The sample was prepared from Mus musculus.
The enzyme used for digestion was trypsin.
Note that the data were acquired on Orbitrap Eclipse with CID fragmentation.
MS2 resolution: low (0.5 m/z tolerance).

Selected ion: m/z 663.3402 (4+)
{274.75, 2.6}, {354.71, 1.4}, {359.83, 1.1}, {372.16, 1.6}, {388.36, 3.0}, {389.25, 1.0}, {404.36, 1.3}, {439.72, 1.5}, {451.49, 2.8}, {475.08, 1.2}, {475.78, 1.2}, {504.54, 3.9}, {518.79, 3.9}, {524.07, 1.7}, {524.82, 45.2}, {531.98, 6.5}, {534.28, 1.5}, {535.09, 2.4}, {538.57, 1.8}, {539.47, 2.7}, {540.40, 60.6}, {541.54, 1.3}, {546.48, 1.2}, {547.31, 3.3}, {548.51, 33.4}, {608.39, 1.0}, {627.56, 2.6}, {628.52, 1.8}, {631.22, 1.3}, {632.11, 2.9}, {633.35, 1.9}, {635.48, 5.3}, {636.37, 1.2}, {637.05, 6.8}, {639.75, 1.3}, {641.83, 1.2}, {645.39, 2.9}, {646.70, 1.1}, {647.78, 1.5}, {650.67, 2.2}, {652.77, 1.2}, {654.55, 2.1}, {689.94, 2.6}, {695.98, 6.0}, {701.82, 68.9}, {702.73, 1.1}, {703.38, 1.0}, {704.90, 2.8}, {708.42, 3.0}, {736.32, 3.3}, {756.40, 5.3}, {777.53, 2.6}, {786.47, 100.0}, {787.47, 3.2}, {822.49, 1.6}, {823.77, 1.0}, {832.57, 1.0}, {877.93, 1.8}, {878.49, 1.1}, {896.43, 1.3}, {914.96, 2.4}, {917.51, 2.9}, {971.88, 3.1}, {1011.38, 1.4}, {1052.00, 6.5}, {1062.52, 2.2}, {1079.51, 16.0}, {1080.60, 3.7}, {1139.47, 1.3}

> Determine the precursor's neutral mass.
From (m/z − 1.00728) × 4 we get 2649.332 Da.

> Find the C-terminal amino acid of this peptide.
Lysine (K)

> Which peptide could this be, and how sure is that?
[TMTpro]-VAC[Carbamidomethyl]TC[Carbamidomethyl]DQK[TMTpro]PC[Carbamidomethyl]NC[Carbamidomethyl]PK[TMTpro]
Conf.: 99%

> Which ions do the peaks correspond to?
274.75	y2^2
451.49	y1
540.40	y6^2
548.51	y2
635.48	b3
636.37	b3+i
708.42	y3
736.32	b4
756.40	y7^2
786.47	b8^2
914.96	b10^2
1052.00	b12^2
1062.52	y6-NH3
1079.51	y6
1080.60	y6+i